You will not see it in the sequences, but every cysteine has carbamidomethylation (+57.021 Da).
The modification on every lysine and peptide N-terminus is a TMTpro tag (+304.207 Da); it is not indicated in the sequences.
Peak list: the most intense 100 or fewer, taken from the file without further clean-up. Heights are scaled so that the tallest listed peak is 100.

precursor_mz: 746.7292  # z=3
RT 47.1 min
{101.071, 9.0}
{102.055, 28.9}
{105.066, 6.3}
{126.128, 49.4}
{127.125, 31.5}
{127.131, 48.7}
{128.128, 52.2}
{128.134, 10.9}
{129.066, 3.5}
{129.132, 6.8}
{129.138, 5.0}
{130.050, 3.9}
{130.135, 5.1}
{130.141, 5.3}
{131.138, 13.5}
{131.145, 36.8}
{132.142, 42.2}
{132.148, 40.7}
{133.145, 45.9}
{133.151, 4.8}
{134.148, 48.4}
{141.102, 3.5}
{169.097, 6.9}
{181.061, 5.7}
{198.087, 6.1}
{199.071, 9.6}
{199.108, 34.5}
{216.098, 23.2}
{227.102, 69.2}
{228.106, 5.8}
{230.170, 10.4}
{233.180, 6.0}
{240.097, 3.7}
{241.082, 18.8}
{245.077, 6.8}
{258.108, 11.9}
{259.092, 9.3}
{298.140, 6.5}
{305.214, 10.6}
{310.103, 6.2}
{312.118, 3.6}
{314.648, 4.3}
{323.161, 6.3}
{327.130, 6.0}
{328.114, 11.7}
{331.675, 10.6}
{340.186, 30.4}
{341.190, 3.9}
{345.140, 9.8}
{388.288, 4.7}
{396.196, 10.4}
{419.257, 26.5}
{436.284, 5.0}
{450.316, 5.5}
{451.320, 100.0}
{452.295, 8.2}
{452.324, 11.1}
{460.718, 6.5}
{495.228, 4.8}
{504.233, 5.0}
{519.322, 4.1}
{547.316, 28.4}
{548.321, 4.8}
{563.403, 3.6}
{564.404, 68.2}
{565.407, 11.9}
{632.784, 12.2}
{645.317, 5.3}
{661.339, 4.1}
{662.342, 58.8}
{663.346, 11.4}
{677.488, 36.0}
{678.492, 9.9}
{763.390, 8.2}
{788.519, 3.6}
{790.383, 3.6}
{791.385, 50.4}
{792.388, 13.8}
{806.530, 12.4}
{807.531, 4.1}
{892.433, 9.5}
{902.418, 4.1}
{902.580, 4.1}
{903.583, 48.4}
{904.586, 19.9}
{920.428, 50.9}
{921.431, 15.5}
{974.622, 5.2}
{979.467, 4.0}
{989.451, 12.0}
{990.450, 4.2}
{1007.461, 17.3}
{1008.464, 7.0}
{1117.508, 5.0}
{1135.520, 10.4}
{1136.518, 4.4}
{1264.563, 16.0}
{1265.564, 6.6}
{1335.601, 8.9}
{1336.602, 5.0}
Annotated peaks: 451.320 (y1 +K), 564.404 (y2 +L), 677.488 (y3 +L), 806.530 (y4 +E), 903.583 (y5 +P), 452.295 (y5++), 974.622 (y6 +A), 419.257 (b1 +N), 547.316 (b2 +Q), 662.342 (b3 +D), 791.385 (b4 +E), 920.428 (b5 +E), 1007.461 (b6 +S), 1135.520 (b7 +Q), 1264.563 (b8 +E), 1335.601 (b9 +A), 788.519 (y4-H2O), 645.317 (b3-NH3), 902.418 (b5-H2O), 989.451 (b6-H2O), 1117.508 (b7-H2O), 519.322 (a2), 763.390 (a4), 892.433 (a5), 979.467 (a6), 141.102 (int AP-CO), 169.097 (int AP), 198.087 (int SQ-H2O), 199.108 (int PE-CO), 216.098 (int SQ), 227.102 (int PE), 240.097 (int QE-H2O), 241.082 (int EE-H2O), 245.077 (int DE), 258.108 (int QE), 259.092 (int EE), 298.140 (int EAP), 327.130 (int ESQ-H2O), 340.186 (int PEL), 345.140 (int ESQ), 101.071 (immonium Q), 102.055 (immonium E), 305.214 (whole tag), 126.128 (tag reporter), 127.125 (tag reporter), 127.131 (tag reporter), 128.128 (tag reporter), 128.134 (tag reporter), 129.132 (tag reporter), 129.138 (tag reporter), 130.135 (tag reporter), 130.141 (tag reporter), 131.138 (tag reporter), 131.145 (tag reporter), 132.142 (tag reporter), 132.148 (tag reporter), 133.145 (tag reporter), 133.151 (tag reporter), 134.148 (tag reporter), 228.106 (int PE 13C), 341.190 (int PEL 13C), 452.324 (y1 13C), 548.321 (b2 13C), 565.407 (y2 13C), 663.346 (b3 13C), 678.492 (y3 13C), 792.388 (b4 13C), 807.531 (y4 13C), 904.586 (y5 13C), 921.431 (b5 13C), 990.450 (b6-H2O 13C), 1008.464 (b6 13C), 1136.518 (b7 13C), 1265.564 (b8 13C), 1336.602 (b9 13C)
Hits:
* NQDEESQEAPELLK, 99%
Mods: only the fixed ones
Formula: C83[13C]14H158N20[15N]4O35
Error: -0.7 ppm
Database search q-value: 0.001
Protein match: ATP-binding cassette sub-family F member 1 (ABCF1, Q8NE71)
Position in protein: 590-603
Measured neutral mass: 2237.166 Da
Order not shown by the fragments: none

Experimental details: organism=Homo sapiens. Sample details: strain: HEK293; material: cells; fraction: 2. The protein sample was treated with trypsin for digestion. The measurements used Q Exactive as the mass spectrometer and HCD for fragmentation.